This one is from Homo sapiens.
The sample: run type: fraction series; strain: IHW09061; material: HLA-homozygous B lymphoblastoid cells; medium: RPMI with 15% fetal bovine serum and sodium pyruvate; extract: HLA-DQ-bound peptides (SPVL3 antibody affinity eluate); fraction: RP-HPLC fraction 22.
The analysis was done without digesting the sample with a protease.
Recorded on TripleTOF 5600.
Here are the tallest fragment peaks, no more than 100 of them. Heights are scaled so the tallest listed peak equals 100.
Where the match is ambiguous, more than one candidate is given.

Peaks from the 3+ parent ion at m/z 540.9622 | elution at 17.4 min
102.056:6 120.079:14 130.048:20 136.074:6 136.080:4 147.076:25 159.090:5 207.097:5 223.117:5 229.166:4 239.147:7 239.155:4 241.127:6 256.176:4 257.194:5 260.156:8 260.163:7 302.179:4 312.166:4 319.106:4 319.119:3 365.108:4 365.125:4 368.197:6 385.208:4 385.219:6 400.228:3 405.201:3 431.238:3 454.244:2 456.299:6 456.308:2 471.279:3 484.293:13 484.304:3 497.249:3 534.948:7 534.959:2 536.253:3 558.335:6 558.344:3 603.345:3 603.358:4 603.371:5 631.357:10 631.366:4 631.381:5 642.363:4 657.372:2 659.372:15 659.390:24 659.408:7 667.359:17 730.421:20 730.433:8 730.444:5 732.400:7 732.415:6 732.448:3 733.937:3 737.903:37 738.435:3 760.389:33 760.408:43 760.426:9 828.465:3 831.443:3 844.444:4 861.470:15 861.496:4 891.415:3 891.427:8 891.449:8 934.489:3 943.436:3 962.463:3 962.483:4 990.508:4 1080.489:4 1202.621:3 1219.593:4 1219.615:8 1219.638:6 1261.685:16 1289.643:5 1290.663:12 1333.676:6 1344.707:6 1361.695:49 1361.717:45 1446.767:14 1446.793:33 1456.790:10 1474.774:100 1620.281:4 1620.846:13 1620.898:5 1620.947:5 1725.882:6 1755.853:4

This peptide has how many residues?
14 residues in total.

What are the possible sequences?
1. VREVFEMATRAALQ (0.99)

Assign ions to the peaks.
147.076 [y_1], 260.163 [y_2], 558.335 [y_5], 659.390 [y_6], 730.421 [y_7], 861.470 [y_8], 431.238 [y_8(2+)], 990.508 [y_9], 256.176 [b_2], 385.219 [b_3], 484.293 [b_4], 631.357 [b_5], 760.408 [b_6], 891.449 [b_7], 962.483 [b_8], 1219.615 [b_10], 1290.663 [b_11], 1361.695 [b_12], 1474.774 [b_13], 737.903 [b_13(2+)], 130.048 [y_1-NH3], 385.208 [y_4-NH3], 642.363 [y_6-NH3], 844.444 [y_8-NH3], 239.147 [b_2-NH3], 120.079 [b_2-NH3(2+)], 368.197 [b_3-NH3], 1202.621 [b_10-NH3], 1344.707 [b_12-NH3], 1456.790 [b_13-H2O], 456.299 [a_4], 603.358 [a_5], 732.400 [a_6], 934.489 [a_8], 1446.793 [a_13], 534.948 [p-H2O(3+)], 1620.846 [p], 400.228 [internal-ATRA], 102.056 [Imm-E]

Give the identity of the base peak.
For m/z 1474.774, the assignment is b_13: the first 13 residues (VREVFEMATRAAL), charge 1+.

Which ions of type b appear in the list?
b2, b3, b4, b5, b6, b7, b8, b10, b11, b12 and b13.

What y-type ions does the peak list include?
y1, y2, y5, y6, y7, y8 and y9.

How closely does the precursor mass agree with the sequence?
We calculate m/z 540.9557, so the error is +12.0 ppm.